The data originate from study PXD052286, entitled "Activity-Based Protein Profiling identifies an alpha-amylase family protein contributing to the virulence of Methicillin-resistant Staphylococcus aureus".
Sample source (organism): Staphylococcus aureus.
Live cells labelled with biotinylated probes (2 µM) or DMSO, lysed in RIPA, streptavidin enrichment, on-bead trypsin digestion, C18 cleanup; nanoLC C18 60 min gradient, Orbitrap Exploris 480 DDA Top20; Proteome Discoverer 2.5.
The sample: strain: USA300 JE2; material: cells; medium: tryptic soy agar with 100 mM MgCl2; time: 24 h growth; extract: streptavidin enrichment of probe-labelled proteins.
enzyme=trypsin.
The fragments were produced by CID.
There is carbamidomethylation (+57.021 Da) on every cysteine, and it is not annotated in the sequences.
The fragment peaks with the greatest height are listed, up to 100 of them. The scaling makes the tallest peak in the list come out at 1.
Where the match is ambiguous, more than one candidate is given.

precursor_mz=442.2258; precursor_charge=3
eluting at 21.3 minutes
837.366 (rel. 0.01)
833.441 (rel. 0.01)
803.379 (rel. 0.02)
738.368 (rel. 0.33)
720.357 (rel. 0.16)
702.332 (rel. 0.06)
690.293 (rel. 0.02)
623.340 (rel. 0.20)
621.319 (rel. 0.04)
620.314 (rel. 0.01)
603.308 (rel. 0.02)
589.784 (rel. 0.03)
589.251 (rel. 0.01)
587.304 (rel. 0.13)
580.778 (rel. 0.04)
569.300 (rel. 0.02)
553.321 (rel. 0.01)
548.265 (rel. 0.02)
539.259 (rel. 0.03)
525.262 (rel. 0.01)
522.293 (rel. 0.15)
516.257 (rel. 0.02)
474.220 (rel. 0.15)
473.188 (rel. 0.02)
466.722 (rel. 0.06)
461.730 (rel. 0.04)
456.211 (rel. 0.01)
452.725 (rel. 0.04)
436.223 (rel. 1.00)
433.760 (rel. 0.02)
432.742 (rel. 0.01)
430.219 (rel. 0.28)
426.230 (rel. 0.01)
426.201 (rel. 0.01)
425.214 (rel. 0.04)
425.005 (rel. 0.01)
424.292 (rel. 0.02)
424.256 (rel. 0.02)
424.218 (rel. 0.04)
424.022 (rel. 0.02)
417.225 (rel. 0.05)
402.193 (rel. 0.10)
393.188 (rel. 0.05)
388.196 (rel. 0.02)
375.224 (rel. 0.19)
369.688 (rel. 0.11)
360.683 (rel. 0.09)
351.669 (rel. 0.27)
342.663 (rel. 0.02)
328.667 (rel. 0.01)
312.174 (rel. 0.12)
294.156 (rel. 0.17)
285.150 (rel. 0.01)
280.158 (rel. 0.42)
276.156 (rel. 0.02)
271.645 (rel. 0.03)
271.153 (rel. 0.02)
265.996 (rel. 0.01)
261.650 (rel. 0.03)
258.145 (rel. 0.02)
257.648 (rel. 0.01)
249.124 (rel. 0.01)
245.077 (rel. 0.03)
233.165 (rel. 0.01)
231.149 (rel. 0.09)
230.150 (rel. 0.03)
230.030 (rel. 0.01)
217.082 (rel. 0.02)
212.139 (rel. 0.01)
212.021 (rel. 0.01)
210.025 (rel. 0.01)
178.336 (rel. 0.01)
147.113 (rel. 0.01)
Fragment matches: y1 at 147.113; y2 at 276.156; y3 at 375.224; y4 at 522.293; y4^2 at 261.650; y5 at 623.340; y5^2 at 312.174; y6 at 738.368; y6^2 at 369.688; y7^2 at 426.230; y9^2 at 548.265; b2 at 230.150; b4 at 474.220; b5 at 587.304; b5^2 at 294.156; b6 at 702.332; b6^2 at 351.669; b7 at 803.379; b7^2 at 402.193; b9^2 at 525.262; b10^2 at 589.784; y2-H2O at 258.145; y6-H2O at 720.357; y6-H2O^2 at 360.683; y7-H2O at 833.441; y7-H2O^2 at 417.225; y9-H2O^2 at 539.259; y10-H2O^2 at 603.308; b2-H2O at 212.139; b4-H2O at 456.211; b5-H2O^2 at 285.150; b6-H2O^2 at 342.663; b7-H2O^2 at 393.188; b8-H2O^2 at 466.722; b9-H2O^2 at 516.257; b10-H2O^2 at 580.778; precursor-H2O^3 at 436.223; internal DT at 217.082; internal DE at 245.077; internal TF at 249.124; internal DEID at 473.188
Peptide: TKDEIDTFVEK
Estimated confidence: 99%
Could also be: none in contention
Mods: none | Molecular formula: C58H93N13O22 | Bond coverage: 8 of 10 | Protein match: Probable glycine dehydrogenase (decarboxylating) subunit 1 (gcvPA, P64217) | Taxon: Staphylococcus aureus | Order not fixed by the main ion series: T1-K2, D3-E4